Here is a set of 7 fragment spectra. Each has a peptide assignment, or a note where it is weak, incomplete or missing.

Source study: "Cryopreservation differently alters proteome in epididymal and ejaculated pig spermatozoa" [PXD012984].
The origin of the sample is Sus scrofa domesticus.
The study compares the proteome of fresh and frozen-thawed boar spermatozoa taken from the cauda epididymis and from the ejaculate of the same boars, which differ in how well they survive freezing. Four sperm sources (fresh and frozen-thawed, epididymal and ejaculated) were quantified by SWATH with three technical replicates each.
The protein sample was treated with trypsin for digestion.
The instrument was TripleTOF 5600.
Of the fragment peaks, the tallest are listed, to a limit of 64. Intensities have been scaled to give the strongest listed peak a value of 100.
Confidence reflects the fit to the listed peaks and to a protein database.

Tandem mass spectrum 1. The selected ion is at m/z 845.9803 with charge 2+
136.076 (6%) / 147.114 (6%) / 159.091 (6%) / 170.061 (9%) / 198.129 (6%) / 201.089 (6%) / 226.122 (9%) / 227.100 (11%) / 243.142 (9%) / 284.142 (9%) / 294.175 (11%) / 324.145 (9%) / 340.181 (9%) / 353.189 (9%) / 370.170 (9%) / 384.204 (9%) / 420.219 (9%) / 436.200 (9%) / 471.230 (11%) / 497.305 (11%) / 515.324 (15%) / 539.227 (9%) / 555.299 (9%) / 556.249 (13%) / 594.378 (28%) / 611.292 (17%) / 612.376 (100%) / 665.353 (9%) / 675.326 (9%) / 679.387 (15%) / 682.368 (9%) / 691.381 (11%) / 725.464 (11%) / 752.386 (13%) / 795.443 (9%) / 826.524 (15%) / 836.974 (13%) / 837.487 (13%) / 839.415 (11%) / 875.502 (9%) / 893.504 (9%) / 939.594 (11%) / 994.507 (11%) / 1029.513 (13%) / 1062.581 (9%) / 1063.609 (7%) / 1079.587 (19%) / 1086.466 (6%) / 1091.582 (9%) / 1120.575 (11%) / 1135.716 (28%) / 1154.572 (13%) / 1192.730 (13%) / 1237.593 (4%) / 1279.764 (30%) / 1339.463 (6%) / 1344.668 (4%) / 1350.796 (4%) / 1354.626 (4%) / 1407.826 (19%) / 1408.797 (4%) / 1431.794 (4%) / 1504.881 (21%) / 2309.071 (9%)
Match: WPGASGPVLTLPPGTLK
Match probability: 99%
Molecular formula: C80H127N19O21; Neutral mass: 1689.946 Da; Order taken from the database: P7-V8, P13-T15
Ion assignments:
147.114  y1
159.091  W immonium
226.122  int. PGA
284.142  b2
497.305  y5-H2O
515.324  y5
556.249  b6
612.376  y6
725.464  y7
752.386  b8
826.524  y8
836.974  precursor-H2O^2+
837.487  precursor-NH3^2+
939.594  y9
1079.587  b11
1135.716  y11
1192.730  y12
1279.764  y13
1350.796  y14
1407.826  y15
1431.794  b15
1504.881  y16

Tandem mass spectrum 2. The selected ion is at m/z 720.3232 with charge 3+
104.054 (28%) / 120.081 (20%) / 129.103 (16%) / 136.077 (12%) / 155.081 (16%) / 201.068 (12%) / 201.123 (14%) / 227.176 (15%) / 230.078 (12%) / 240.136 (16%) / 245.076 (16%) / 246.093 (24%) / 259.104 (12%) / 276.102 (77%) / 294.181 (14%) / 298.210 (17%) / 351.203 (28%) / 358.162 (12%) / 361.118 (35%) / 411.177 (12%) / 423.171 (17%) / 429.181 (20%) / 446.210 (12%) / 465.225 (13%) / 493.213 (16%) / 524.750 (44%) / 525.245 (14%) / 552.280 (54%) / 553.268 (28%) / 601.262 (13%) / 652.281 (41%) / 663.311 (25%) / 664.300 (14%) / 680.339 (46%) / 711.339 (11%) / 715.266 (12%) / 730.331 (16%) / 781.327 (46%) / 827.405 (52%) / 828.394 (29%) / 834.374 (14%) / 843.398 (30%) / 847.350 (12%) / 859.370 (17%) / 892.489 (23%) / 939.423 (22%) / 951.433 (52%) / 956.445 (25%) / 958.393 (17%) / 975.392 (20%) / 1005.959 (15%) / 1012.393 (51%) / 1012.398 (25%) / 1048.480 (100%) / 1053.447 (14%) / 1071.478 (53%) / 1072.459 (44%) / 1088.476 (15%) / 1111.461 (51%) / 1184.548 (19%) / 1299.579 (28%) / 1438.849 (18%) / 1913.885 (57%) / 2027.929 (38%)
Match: MNDLEEKDIDEFQSNGFK
Match probability: 99%
Molecular formula: C92H139N23O35S; Neutral mass: 2157.948 Da; Order taken from the database: E5-K7, S14-N15, F17-K18
Ion assignments:
104.054  M immonium
120.081  F immonium
129.103  y1-H2O
230.078  int. ND
245.076  int. DE
246.093  b2
259.104  int. SNG
294.181  y2
351.203  y3
358.162  int. DLE
361.118  b3
552.280  y5
663.311  y6-NH3
680.339  y6
715.266  b6-NH3
827.405  y7
834.374  y14-H2O^2+
843.398  y14^2+
939.423  y8-NH3
956.445  y8
958.393  b8-NH3
975.392  b8
1005.959  y17-NH3^2+
1053.447  y9-H2O
1071.478  y9
1088.476  b9
1184.548  y10
1299.579  y11
1913.885  y16
2027.929  y17

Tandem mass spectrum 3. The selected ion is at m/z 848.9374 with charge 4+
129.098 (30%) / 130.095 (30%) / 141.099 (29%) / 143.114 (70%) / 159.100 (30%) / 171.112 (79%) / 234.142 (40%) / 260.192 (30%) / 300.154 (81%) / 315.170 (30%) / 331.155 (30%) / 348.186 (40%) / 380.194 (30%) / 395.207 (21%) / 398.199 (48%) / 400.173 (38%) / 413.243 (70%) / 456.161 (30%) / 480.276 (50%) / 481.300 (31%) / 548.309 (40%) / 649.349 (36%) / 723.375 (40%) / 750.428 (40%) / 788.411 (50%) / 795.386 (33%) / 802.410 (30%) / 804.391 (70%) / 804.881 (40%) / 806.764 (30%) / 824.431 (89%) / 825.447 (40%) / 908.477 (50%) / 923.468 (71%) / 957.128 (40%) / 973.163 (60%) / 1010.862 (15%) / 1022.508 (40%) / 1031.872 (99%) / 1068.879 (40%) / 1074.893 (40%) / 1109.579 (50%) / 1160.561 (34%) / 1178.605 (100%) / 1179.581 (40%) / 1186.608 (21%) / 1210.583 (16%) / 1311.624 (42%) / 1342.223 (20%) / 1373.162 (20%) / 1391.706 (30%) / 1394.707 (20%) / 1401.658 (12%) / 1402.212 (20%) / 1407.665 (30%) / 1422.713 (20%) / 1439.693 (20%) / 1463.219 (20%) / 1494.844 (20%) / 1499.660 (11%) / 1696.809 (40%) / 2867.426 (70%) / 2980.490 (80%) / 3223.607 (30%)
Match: GIEILTDM(ox)SRPVELSDRDTLLNSATTSLNSK
Match probability: 90%
Molecular formula: C141H242N40O54S; Neutral mass: 3391.720 Da; Order taken from the database: G1-I2, T6-L21, S23-T25, S27-L28, S30-K31
Ion assignments:
171.112  b2
234.142  y2
300.154  b3
331.155  y3-NH3
348.186  y3
413.243  b4
548.309  y5
649.349  y6
802.410  y15-NH3^2+
908.477  y9
1022.508  y10
1031.872  y28^3+
1074.893  y29^3+
1439.693  b13-H2O
2867.426  y26
2980.490  y27

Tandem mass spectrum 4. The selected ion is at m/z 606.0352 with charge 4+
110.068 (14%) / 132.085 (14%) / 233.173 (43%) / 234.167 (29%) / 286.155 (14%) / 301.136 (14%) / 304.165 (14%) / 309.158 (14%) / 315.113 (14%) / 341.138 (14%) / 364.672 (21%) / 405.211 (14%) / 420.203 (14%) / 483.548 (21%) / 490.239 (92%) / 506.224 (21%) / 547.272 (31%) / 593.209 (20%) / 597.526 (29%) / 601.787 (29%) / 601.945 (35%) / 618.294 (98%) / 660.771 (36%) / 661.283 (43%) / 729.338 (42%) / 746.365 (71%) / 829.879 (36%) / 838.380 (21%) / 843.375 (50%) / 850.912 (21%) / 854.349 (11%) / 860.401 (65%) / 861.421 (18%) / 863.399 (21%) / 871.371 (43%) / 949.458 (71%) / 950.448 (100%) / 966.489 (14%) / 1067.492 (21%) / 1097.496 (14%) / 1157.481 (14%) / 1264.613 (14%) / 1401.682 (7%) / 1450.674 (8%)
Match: KPGC(cam)YDNGKHYQINQQWER
Match probability: 99%
Molecular formula: C105H153N33O32S; Neutral mass: 2420.112 Da; Order taken from the database: K1-D6, N7-K9, Y11-Q12, E18-R19
Ion assignments:
286.155  y2-H2O
301.136  y4-NH3^2+
304.165  y2
315.113  int. PGC(cam)
364.672  y5-H2O^2+
405.211  int. YQI
483.548  b12^3+
490.239  y3
601.787  precursor-NH3^4+
601.945  b15^3+
618.294  y4
729.338  y5-NH3
746.365  y5
829.879  b14-NH3^2+
838.380  b14^2+
843.375  y6-NH3
850.912  y13^2+
860.401  y6
1264.613  y9
1401.682  y10

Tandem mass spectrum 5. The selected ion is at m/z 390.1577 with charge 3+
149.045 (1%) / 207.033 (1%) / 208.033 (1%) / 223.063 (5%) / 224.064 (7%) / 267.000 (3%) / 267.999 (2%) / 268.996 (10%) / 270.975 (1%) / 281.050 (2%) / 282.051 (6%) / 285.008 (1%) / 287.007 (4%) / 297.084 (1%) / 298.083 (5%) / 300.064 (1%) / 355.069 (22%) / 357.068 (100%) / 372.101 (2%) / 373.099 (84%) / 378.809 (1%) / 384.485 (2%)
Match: NHDWC(cam)DHGK
Match probability: 60%
Neutral mass: 1167.451 Da
Ion assignments:
384.485  precursor-NH3^3+

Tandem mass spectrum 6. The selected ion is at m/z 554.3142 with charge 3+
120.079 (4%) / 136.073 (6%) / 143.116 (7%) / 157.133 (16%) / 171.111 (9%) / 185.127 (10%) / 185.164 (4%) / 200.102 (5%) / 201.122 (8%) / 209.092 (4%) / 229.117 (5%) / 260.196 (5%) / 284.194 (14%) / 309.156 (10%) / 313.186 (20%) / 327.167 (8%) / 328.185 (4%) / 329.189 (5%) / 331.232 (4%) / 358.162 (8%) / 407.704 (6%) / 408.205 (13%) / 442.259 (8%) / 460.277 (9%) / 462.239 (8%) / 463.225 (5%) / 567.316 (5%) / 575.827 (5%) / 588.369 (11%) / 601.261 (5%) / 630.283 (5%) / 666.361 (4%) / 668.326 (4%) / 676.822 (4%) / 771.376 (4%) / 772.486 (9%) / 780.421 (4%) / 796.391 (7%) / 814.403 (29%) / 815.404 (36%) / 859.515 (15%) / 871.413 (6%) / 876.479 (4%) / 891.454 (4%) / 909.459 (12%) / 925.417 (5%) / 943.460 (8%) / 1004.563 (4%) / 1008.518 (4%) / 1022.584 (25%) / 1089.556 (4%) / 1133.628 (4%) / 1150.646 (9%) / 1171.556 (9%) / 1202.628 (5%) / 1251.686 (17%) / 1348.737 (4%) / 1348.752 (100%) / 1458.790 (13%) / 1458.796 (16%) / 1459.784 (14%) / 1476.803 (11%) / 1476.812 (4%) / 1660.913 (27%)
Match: LAQPTQYSAIKEAIK
Match probability: 99%
Molecular formula: C75H125N19O23; Neutral mass: 1659.921 Da; Order taken from the database: L1-A2, A9-I10, I14-K15
Ion assignments:
136.073  Y immonium
157.133  a2
185.127  b2
200.102  int. AQ
260.196  y2
309.156  int. QPT-H2O
313.186  b3
327.167  int. QPT
331.232  y3
442.259  y4-H2O
460.277  y4
567.316  y10-NH3^2+
575.827  y10^2+
588.369  y5
666.361  y12-NH3^2+
772.486  y7
859.515  y8
943.460  b9-NH3
1004.563  y9-H2O
1022.584  y9
1133.628  y10-NH3
1150.646  y10
1251.686  y11
1348.752  y12
1458.796  y13-H2O
1459.784  y13-NH3
1476.803  y13
1660.913  precursor

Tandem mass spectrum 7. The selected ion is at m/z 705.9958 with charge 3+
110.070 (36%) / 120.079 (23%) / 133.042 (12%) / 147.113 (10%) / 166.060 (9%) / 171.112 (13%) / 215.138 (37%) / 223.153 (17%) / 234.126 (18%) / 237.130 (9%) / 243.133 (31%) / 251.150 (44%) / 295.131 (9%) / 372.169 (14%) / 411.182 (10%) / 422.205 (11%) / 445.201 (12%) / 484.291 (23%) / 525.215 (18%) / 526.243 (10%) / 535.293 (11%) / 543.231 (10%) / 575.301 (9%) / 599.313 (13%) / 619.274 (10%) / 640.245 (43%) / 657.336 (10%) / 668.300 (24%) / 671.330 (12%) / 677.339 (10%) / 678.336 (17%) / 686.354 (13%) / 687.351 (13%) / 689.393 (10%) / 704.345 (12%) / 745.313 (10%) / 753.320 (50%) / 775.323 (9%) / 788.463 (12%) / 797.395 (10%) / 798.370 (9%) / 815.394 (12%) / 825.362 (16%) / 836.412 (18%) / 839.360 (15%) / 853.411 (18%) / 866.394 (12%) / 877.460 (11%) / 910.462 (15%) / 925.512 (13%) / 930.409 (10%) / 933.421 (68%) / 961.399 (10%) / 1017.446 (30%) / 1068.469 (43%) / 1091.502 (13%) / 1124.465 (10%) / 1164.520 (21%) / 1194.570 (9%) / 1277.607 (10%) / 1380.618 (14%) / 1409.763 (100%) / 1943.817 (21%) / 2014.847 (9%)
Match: LHC(cam)AGRPLSYWMTGC(cam)HLG
Match probability: 90%
Molecular formula: C92H138N28O24S3; Neutral mass: 2114.966 Da; Order taken from the database: A4-S9, M12-T13, G14-G18
Ion assignments:
110.070  H immonium
133.042  C(cam) immonium
171.112  y2-H2O
223.153  a2
251.150  b2
411.182  b3
543.231  y5
668.300  y17^3+
671.330  b11^2+
677.339  b6-H2O
775.323  y7
853.411  y15^2+
933.421  y16^2+
961.399  y8
1124.465  y9